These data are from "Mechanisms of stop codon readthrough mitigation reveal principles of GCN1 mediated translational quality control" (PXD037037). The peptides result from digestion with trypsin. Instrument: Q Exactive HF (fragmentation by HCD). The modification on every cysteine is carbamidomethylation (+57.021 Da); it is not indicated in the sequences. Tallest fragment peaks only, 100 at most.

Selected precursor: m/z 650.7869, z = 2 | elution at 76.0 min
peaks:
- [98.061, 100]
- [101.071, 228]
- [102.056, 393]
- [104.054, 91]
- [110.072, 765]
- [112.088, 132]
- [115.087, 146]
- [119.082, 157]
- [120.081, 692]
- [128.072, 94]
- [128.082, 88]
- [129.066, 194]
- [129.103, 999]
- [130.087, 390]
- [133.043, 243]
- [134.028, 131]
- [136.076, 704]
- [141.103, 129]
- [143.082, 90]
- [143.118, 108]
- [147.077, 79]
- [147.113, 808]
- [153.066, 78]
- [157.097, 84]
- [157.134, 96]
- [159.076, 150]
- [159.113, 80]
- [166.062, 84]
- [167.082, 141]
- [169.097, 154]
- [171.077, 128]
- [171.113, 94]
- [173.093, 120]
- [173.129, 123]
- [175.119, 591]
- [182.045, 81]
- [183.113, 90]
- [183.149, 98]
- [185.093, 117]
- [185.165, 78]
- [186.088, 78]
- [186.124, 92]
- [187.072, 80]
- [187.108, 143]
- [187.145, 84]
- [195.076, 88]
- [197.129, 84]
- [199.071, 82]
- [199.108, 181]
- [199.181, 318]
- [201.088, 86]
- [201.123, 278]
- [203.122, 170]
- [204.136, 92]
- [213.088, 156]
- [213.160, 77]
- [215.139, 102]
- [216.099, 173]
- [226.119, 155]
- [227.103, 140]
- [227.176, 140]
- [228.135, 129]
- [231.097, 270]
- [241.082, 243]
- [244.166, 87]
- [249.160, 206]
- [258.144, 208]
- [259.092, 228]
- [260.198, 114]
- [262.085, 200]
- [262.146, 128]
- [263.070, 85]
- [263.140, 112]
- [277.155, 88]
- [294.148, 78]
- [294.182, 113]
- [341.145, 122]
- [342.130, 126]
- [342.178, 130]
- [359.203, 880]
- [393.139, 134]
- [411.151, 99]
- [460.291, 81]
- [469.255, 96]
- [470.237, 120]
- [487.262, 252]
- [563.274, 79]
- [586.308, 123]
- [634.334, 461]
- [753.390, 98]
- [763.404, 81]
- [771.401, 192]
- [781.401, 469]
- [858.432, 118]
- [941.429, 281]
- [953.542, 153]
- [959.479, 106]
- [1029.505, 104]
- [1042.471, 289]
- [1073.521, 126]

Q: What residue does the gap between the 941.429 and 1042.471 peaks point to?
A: Gap of 101.042 observed, consistent with residue mass 101.048 for threonine (T).

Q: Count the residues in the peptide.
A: Number of residues: 10.

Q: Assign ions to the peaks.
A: 101.071 = immonium Q | 102.056 = a1 | 112.088 = immonium R-NH3 | 120.081 = immonium F | 133.043 = immonium C(cam) | 175.119 = y1 | 231.097 = a2 | 241.082 = b2-H2O | 259.092 = b2 | 342.130 = b3-H2O | 342.178 = y3-NH3 | 359.203 = y3 | 469.255 = y4-H2O | 470.237 = y4-NH3 | 487.262 = y4 | 634.334 = y5 | 781.401 = y6 | 941.429 = y7 | 1042.471 = y8

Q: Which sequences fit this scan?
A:
1. EETCFFQPSR (0.99)

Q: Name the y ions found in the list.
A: y1, y3, y4, y5, y6, y7 and y8.

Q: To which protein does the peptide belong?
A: Endonuclease/exonuclease/phosphatase family protein (C01B10.3, Q17543, Caenorhabditis elegans), residues 323 to 332.

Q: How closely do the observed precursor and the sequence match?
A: The computed m/z is 650.7850; the error is therefore +3.0 ppm.

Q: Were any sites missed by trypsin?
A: No site was missed.